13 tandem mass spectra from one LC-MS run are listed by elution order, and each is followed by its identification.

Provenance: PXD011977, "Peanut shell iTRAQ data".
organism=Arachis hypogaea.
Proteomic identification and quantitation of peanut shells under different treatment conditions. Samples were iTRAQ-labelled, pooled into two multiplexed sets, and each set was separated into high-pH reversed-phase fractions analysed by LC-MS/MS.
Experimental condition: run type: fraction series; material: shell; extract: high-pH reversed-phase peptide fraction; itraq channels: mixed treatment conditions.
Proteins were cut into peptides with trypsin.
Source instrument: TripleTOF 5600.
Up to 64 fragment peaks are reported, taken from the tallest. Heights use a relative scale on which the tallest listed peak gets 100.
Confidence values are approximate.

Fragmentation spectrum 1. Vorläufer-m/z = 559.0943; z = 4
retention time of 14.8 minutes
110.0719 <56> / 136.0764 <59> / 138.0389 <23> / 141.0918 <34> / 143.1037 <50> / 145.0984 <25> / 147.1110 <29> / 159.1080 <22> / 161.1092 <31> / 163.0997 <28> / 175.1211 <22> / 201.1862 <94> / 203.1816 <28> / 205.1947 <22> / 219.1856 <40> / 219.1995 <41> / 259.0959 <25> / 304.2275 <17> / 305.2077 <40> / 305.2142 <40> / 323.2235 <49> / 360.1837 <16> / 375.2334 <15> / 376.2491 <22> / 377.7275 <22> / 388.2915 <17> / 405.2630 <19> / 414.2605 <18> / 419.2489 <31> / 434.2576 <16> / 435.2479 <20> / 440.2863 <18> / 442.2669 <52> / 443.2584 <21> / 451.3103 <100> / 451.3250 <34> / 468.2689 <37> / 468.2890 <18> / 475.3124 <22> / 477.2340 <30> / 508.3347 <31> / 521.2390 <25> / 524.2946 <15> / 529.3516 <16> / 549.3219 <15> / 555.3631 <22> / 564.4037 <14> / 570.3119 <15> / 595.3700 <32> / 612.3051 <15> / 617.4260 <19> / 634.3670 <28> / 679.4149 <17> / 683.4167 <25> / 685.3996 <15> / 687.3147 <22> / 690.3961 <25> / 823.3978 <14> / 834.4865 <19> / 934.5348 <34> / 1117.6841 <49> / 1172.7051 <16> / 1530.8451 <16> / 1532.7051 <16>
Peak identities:
* 451.33 = y1+
* 508.33 = y2+
* 595.37 = y3+
* 419.25 = y5++
* 934.53 = y6+
* 442.27 = b1+
* 555.36 = b2+
* 683.42 = b3+
* 377.73 = b4++
* 110.07 = imm H
Match: (itraq8)-HLQALK(itraq8)PELSGK(itraq8), 99%

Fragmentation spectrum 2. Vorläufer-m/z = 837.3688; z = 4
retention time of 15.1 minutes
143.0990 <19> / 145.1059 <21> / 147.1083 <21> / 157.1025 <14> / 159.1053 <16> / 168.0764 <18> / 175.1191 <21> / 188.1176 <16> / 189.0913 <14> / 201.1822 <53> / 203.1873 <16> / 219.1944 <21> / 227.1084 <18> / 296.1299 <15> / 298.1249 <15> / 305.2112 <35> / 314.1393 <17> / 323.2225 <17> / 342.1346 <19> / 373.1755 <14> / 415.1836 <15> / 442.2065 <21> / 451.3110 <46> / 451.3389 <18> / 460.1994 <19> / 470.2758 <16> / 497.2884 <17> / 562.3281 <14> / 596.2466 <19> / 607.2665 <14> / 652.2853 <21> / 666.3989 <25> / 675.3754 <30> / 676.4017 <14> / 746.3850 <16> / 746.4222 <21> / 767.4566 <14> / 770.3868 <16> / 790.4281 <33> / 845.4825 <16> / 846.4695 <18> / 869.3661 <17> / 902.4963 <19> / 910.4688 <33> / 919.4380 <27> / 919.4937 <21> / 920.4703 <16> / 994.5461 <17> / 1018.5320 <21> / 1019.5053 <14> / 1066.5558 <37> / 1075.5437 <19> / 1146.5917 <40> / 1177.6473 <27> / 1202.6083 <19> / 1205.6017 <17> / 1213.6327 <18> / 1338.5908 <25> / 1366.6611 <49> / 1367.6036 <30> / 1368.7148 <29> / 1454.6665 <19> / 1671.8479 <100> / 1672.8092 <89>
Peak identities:
* 175.12 = y1+
* 652.29 = y5+
* 1338.59 = y12+
* 675.38 = b3+
* 746.42 = b4+
* 845.48 = b5+
* 1205.60 = b9+
* 305.21 = cleaved tag
Match: (itraq8)-NQQAVSEGSQVSMQDDPSASQTDQSMMR, 90%

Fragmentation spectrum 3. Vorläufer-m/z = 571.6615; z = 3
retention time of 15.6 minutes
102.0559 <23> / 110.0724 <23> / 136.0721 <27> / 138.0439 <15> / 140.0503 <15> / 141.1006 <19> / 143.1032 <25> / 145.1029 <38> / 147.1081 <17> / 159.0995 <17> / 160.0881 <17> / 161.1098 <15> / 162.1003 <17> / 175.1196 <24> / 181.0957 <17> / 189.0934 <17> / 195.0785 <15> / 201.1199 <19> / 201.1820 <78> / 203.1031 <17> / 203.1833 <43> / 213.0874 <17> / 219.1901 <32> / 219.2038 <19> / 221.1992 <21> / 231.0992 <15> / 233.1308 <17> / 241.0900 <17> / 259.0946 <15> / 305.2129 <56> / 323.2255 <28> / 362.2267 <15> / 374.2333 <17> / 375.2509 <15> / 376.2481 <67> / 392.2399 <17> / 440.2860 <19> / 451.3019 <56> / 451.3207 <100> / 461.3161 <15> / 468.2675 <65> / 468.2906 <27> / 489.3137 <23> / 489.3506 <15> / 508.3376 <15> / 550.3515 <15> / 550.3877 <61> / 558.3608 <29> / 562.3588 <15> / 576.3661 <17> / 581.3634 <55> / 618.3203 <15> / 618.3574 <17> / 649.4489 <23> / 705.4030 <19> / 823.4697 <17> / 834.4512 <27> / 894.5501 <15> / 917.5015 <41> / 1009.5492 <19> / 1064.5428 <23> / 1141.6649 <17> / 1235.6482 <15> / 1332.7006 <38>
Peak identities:
* 451.32 = y1+
* 550.39 = y2+
* 649.45 = y3+
* 376.25 = b1+
* 576.37 = b3+
* 705.40 = b4+
* 834.45 = b5+
* 1064.54 = b7+
* 558.36 = b3-H2O+
* 917.50 = b6-H2O+
* 102.06 = imm E
* 305.21 = cleaved tag
Match: (itraq8)-ALSEETEVVK(itraq8), 99%

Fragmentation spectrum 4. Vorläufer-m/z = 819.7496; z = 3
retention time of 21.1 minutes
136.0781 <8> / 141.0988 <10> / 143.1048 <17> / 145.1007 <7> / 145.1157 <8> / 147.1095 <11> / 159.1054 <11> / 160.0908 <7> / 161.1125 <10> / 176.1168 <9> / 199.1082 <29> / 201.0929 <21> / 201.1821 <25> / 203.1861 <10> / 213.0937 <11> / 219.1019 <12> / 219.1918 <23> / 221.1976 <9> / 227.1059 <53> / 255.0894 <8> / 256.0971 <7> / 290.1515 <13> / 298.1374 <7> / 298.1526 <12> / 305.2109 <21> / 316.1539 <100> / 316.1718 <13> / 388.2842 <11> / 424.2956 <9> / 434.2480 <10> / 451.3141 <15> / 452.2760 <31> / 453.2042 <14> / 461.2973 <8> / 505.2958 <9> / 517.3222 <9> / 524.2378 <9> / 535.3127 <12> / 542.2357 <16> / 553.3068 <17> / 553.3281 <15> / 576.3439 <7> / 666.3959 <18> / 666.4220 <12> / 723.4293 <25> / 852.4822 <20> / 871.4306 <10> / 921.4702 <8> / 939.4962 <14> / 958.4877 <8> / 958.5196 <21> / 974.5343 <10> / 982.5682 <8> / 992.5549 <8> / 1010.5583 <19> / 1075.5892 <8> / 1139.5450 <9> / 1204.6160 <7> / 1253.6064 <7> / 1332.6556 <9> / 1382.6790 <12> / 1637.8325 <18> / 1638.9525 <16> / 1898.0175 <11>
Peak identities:
* 219.10 = y2+
* 316.15 = y3+
* 542.24 = y5+
* 974.53 = y6+
* 1075.59 = y7+
* 1204.62 = y8+
* 452.28 = b1+
* 553.33 = b2+
* 666.42 = b3+
* 723.43 = b4+
* 852.48 = b5+
* 939.50 = b6+
* 1010.56 = b7+
* 1253.61 = b9+
* 1382.68 = b10+
* 958.52 = b12++
* 298.14 = y3-H2O+
* 524.24 = y5-H2O+
* 535.31 = b2-H2O+
* 992.55 = b7-H2O+
* 1898.02 = b12-H2O+
* 305.21 = cleaved tag
Match: (itraq8)-FTLGESAENETK(itraq8)PEPEA, 99%

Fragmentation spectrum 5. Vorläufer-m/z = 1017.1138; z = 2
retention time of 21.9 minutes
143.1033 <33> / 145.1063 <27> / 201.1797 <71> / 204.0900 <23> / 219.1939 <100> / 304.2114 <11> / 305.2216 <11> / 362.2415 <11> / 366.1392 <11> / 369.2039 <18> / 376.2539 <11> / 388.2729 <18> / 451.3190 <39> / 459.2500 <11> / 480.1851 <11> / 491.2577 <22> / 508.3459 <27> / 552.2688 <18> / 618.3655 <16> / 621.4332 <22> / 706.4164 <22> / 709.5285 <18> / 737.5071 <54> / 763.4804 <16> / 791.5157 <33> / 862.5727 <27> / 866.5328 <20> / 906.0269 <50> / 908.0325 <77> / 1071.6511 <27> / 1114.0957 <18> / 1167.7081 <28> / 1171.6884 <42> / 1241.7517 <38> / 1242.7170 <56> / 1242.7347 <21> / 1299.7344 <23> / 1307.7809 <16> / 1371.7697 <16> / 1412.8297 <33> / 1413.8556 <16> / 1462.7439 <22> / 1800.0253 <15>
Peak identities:
* 451.32 = y1+
* 508.35 = y2+
* 621.43 = y3+
* 791.52 = y5+
* 862.57 = y6+
* 1167.71 = y9+
* 737.51 = b1+
* 1171.69 = b5+
* 1242.73 = b6+
* 1299.73 = b7+
* 1412.83 = b8+
* 709.53 = a1+
Match: (itraq8)-K(itraq8)EAYAAGLLGK(itraq8), 99%

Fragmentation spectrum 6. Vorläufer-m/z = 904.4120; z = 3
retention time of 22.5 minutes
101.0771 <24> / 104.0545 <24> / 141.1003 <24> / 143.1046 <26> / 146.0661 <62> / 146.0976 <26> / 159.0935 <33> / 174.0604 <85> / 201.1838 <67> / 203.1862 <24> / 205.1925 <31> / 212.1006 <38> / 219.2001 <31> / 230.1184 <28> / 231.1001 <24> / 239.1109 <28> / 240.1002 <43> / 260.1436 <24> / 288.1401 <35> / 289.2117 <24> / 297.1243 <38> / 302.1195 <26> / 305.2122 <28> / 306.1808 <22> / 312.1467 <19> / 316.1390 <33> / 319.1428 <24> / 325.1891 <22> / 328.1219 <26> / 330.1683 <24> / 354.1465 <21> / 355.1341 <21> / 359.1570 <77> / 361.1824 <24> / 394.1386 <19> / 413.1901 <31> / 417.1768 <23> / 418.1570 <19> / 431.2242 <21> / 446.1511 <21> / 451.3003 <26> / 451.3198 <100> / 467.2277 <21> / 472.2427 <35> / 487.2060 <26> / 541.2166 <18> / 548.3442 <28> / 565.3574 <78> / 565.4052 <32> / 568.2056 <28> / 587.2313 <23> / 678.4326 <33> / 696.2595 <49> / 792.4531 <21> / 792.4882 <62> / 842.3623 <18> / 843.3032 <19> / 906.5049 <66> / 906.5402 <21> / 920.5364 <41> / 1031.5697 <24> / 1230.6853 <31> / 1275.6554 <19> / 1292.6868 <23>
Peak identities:
* 451.32 = y1+
* 565.36 = y2+
* 678.43 = y3+
* 792.49 = y4+
* 920.54 = y5+
* 1292.69 = y8+
* 174.06 = b1+
* 302.12 = b2+
* 487.21 = b4+
* 548.34 = y2-NH3+
* 1031.57 = y6-NH3+
* 1275.66 = y8-NH3+
* 146.07 = a1+
* 330.17 = int TEV
* 417.18 = int TWE
* 104.05 = imm M
* 159.09 = imm W
* 305.21 = cleaved tag
Match: (ac)-MQQGGGSDTEVTWEDQQNINK(itraq8), 90%

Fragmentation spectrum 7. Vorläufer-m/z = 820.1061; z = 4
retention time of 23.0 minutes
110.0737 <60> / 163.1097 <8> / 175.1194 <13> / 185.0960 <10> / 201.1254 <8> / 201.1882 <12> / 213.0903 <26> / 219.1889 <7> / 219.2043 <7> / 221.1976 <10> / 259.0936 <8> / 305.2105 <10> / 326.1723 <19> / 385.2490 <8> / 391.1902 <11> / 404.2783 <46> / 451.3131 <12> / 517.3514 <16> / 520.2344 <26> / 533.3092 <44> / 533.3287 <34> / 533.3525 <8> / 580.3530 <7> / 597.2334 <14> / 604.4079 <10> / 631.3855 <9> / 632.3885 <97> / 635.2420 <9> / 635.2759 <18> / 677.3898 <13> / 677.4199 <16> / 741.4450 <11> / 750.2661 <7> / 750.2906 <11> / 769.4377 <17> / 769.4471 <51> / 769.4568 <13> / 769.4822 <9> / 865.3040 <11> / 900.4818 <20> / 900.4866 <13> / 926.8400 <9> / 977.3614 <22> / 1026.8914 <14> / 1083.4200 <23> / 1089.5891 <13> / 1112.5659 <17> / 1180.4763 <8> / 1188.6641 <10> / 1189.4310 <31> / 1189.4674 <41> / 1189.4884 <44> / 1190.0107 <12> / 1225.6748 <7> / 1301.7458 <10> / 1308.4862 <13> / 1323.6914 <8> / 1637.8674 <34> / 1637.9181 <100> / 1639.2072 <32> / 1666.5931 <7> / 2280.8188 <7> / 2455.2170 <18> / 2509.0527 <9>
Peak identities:
* 175.12 = y1+
* 391.19 = y3+
* 520.23 = y4+
* 750.29 = y6+
* 865.30 = y7+
* 597.23 = y10++
* 1308.49 = y11+
* 1666.59 = y14+
* 926.84 = y16++
* 977.36 = y17++
* 1026.89 = y18++
* 1083.42 = y19++
* 1189.49 = y21++
* 404.28 = b1+
* 533.33 = b2+
* 632.39 = b3+
* 769.45 = b4+
* 900.49 = b5+
* 1112.57 = b7+
* 1180.48 = y21-H2O++
* 1639.21 = p++
* 259.09 = int EE
* 326.17 = int PDL
* 110.07 = imm H
* 305.21 = cleaved tag
Match: (itraq8)-VEVHMPDLVTGEENDDGRDDDDESER, 99%

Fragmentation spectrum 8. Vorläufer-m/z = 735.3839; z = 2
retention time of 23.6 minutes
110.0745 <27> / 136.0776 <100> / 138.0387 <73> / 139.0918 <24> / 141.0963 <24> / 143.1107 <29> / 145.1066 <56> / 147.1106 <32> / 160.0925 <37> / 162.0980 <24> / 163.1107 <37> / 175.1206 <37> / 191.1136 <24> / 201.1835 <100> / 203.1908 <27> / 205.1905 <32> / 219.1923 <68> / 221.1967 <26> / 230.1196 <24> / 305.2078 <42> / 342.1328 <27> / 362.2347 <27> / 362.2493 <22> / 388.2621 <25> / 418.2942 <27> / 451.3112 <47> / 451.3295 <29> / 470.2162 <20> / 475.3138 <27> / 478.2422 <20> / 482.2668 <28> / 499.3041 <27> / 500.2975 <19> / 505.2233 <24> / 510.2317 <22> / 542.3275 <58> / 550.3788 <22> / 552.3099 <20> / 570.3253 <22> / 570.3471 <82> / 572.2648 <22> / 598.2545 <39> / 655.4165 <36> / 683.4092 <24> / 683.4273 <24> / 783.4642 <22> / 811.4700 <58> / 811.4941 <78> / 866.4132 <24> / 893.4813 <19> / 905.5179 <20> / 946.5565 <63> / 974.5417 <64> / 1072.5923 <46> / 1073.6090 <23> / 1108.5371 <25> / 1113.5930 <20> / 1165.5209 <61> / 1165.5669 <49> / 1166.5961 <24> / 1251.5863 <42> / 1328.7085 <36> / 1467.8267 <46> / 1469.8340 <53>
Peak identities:
* 175.12 = y1+
* 866.41 = y8+
* 1108.54 = y10+
* 362.23 = b1+
* 475.31 = b2+
* 905.52 = b6+
Match: (itraq8)-GLEMGIGTMTR, 90%

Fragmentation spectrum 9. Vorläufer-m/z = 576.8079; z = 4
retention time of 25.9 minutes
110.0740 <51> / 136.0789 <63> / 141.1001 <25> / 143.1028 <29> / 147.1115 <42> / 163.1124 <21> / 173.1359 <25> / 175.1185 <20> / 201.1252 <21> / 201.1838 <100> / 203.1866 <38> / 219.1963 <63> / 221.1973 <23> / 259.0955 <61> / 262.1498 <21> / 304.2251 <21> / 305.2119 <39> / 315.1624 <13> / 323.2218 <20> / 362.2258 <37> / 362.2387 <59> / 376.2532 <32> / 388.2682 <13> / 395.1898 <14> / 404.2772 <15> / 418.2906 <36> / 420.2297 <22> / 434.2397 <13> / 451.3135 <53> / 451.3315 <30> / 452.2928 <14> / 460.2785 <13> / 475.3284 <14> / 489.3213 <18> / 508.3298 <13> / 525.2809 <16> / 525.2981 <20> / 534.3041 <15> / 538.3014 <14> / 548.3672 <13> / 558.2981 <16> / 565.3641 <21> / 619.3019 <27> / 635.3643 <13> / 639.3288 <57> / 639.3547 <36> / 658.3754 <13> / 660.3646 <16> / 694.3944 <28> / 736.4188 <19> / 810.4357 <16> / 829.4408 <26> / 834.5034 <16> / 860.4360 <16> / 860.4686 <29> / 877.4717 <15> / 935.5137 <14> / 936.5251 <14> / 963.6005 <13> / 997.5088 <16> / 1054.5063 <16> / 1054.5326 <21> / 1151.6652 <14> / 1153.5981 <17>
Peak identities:
* 175.12 = y1+
* 262.15 = y2+
* 660.36 = y6+
* 860.44 = y8+
* 997.51 = y9+
* 1054.53 = y10+
* 1153.60 = y11+
* 362.24 = b1+
* 525.30 = b2+
* 639.33 = b3+
* 110.07 = imm H
* 305.21 = cleaved tag
Match: (itraq8)-GYNIQSLAVGHAEVEGLSR, 99%

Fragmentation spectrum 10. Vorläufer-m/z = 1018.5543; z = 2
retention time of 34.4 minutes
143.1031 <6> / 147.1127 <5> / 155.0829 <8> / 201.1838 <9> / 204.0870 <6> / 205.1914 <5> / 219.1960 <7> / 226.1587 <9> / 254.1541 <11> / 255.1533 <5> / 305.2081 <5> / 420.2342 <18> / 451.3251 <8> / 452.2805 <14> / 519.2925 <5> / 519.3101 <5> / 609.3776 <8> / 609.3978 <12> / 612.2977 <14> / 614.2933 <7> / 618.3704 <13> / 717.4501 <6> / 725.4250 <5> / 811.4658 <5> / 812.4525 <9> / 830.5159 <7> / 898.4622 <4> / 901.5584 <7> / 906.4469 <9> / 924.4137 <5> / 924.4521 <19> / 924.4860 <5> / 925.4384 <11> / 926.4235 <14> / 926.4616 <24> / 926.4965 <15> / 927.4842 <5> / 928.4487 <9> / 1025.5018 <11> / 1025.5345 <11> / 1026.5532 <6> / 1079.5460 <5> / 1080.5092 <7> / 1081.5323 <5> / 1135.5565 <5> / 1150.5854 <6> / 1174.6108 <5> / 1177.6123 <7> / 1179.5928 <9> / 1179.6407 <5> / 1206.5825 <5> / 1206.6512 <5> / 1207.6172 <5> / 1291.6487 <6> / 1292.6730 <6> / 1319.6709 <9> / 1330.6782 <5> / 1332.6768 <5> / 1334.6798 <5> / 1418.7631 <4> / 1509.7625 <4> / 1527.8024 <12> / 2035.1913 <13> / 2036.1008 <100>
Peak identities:
* 924.49 = y8+
* 1135.56 = y11+
* 1206.58 = y12+
* 1319.67 = y13+
* 1418.76 = y14+
* 420.23 = b1+
* 519.31 = b2+
* 618.37 = b3+
* 717.45 = b4+
* 830.52 = b5+
* 901.56 = b6+
* 906.45 = y8-H2O+
* 305.21 = cleaved tag
Match: (itraq8)-DVVVLAGGPSYTVELGR, 90%

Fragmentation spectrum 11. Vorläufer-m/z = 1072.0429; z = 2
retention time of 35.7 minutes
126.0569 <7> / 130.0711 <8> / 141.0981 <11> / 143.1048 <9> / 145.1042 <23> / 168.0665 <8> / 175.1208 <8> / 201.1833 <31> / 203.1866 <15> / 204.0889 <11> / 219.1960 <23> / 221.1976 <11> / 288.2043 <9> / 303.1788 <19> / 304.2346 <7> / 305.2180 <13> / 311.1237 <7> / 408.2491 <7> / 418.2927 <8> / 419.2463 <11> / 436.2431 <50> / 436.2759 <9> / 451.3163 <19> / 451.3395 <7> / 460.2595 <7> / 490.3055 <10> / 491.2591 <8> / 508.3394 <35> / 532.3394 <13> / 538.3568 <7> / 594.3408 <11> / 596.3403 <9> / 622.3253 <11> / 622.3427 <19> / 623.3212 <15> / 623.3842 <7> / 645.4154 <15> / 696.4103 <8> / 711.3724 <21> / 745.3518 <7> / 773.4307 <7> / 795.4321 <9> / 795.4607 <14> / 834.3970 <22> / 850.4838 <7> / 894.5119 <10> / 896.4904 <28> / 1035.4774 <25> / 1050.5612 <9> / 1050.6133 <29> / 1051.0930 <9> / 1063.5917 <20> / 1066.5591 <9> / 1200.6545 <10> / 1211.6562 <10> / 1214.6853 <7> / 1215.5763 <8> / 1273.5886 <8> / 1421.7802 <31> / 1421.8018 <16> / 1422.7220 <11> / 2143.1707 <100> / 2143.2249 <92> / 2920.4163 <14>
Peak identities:
* 451.32 = y1+
* 508.34 = y2+
* 795.46 = y5+
* 894.51 = y6+
* 436.24 = b1+
* 622.33 = b2+
* 834.40 = b4+
* 408.25 = a1+
* 594.34 = a2+
Match: (itraq8)-MWPDGWTAVTADGK(itraq8), 90%

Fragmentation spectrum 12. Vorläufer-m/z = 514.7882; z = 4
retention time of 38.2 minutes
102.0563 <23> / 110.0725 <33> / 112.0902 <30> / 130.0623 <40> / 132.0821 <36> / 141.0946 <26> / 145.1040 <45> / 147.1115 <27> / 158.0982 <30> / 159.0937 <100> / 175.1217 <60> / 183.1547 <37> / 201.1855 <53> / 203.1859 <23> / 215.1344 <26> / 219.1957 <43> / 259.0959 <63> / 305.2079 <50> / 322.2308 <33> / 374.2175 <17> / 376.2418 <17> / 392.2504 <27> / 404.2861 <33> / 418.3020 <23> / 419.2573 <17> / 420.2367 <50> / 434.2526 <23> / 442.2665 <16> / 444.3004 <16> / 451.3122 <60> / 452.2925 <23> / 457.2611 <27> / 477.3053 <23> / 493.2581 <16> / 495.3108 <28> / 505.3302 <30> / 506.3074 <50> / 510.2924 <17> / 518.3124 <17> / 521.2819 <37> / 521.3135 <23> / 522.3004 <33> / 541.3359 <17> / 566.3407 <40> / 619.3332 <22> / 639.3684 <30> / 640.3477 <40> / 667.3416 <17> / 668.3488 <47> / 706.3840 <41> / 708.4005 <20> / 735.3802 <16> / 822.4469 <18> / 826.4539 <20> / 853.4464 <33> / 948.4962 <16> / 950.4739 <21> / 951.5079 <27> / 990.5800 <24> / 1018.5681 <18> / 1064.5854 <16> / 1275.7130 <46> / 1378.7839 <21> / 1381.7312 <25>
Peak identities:
* 451.31 = y1+
* 566.34 = y2+
* 420.24 = b1+
* 521.28 = b2+
* 668.35 = b3+
* 640.35 = a3+
* 305.21 = cleaved tag
Match: (itraq8)-DTFWPIVNAAADK(itraq8), 90%

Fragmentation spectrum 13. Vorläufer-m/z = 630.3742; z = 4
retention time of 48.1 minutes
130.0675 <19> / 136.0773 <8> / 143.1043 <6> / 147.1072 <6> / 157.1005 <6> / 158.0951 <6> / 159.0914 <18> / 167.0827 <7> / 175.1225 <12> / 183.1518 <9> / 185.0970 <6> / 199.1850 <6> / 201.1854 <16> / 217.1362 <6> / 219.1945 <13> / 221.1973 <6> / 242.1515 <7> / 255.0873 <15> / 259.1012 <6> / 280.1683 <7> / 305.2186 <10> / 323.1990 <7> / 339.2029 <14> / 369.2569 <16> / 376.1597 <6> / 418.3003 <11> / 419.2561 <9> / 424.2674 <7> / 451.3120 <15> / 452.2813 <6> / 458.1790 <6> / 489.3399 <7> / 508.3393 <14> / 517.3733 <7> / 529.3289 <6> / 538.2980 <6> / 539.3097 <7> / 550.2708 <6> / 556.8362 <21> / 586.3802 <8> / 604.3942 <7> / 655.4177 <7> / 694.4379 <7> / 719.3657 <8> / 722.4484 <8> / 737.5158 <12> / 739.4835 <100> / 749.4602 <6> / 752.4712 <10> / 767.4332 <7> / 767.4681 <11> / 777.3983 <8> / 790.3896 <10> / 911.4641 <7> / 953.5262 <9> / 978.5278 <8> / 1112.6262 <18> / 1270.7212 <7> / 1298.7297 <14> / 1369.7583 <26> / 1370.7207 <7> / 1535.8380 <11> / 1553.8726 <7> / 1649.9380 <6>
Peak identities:
* 739.48 = y6+
* 737.52 = b1+
* 369.26 = b1++
* 556.84 = b4++
* 1298.73 = b5+
* 1369.76 = b6+
* 1553.87 = b8+
* 158.10 = y1-NH3+
* 722.45 = y6-NH3+
* 1535.84 = b8-H2O+
* 1649.94 = b9-NH3+
* 339.20 = int PIQ
* 136.08 = imm Y
* 159.09 = imm W
Match: (itraq8)-K(itraq8)PYDWAPSILPIQILR, 90%